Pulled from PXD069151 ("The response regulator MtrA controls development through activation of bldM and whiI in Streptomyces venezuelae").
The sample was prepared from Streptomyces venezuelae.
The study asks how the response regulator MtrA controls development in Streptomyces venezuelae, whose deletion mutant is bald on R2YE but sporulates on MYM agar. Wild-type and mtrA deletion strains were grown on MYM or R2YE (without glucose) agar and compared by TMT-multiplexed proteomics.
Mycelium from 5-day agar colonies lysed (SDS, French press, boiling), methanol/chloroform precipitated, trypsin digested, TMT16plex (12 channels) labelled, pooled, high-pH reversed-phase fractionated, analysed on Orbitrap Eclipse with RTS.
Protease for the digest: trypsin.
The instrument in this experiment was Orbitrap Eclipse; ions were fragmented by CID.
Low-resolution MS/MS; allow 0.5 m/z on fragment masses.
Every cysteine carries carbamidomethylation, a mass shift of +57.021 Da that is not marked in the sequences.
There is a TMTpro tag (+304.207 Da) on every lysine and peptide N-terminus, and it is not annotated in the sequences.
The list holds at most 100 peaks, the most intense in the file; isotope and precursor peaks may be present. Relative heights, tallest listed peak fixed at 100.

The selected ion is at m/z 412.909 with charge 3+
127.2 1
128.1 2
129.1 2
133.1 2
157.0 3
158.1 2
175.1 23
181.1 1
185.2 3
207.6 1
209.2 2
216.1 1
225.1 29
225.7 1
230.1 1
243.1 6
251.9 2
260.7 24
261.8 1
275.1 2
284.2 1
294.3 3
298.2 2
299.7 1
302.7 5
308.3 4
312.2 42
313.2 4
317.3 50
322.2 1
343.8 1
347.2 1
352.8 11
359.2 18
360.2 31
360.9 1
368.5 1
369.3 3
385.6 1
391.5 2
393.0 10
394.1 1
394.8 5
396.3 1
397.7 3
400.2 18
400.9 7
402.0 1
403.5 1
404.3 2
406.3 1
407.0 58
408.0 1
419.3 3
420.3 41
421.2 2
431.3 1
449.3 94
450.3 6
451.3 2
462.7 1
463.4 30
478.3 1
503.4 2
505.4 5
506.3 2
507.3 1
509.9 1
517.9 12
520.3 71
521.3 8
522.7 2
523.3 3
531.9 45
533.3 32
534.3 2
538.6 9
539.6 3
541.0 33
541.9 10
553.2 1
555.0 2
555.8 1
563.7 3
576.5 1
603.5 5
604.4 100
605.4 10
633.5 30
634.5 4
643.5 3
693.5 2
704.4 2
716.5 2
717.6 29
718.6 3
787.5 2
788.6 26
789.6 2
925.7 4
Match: DLALAHHR, probability 99%
Modified residues: only the fixed ones
Chemical formula: C48[13C]7H90N16[15N]2O14
Cleavages seen: 7 of 7
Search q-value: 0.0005
Fragment annotation: y1 = 175.1, y3++ = 225.1, y4++ = 260.7, y2 = 312.2, y5++ = 317.3, y6++ = 352.8, b4++ = 359.2, b5++ = 394.8, parent-H2O+++ = 407.0, b1 = 420.3, b1 isotope = 421.2, y3 = 449.3, y3 isotope = 450.3, b6++ = 463.4, a2 = 505.4, y4 = 520.3, y4 isotope = 521.3, b7++ = 531.9, b2 = 533.3, b2 isotope = 534.3, b3 = 604.4, b3 isotope = 605.4, y5 = 633.5, y5 isotope = 634.5, y6 = 704.4, b4 = 717.6, b4 isotope = 718.6, b5 = 788.6, b5 isotope = 789.6, b6 = 925.7